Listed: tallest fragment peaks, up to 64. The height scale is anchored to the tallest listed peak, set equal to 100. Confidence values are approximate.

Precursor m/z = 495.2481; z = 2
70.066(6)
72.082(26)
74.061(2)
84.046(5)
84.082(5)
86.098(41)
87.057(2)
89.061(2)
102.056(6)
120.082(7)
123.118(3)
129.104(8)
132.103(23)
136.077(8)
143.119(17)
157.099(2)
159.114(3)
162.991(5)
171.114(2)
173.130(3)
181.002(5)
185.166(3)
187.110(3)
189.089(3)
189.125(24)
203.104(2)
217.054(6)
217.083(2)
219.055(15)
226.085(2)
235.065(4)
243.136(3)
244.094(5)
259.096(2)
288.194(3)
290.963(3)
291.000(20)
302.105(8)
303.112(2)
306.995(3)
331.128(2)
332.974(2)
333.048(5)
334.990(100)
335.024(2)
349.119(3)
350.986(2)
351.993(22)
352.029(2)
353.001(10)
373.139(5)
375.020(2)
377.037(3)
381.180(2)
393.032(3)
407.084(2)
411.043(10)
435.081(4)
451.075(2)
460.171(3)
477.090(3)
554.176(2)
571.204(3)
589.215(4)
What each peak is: {"y1": 132.103, "y2": 189.125, "y3": 288.194, "b2": 217.083, "b3": 331.128, "b4": 460.171, "b5": 589.215, "y2-H2O": 171.114, "b5-H2O": 571.204, "a2": 189.089, "ENE internal": 373.139, "V immonium": 72.082, "E-H2O immonium": 84.046, "L/I immonium": 86.098, "N immonium": 87.057, "E immonium": 102.056}
Candidate: SENEEIVGL (99%)
Bond coverage: 7 of 8
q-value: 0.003
Protein: Heat shock 70 kDa protein 14 (HSPA14, Q0VDF9)
Position in protein: 42-50
Species: Homo sapiens
Observed mass: 988.482 Da
Residues whose order the peaks leave open: S1-E2

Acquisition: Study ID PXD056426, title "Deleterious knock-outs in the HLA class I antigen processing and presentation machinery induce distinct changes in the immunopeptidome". Taxon: Homo sapiens. HLA-I complexes immunoprecipitated with cross-linked W6/32 antibody from 10^8 cells, C18 desalting, iRT spike-in; Easy-nLC 1200 with 450 mm C18 column, 120 min gradient, Q Exactive HF-X, DDA Top20 and DIA. The sample: strain: HAP1; material: cultured cells; extract: HLA class I immunopeptides (W6/32 immunoprecipitation). Data were acquired on peptides that had not been treated with a protease. Note that fragmentation was by HCD.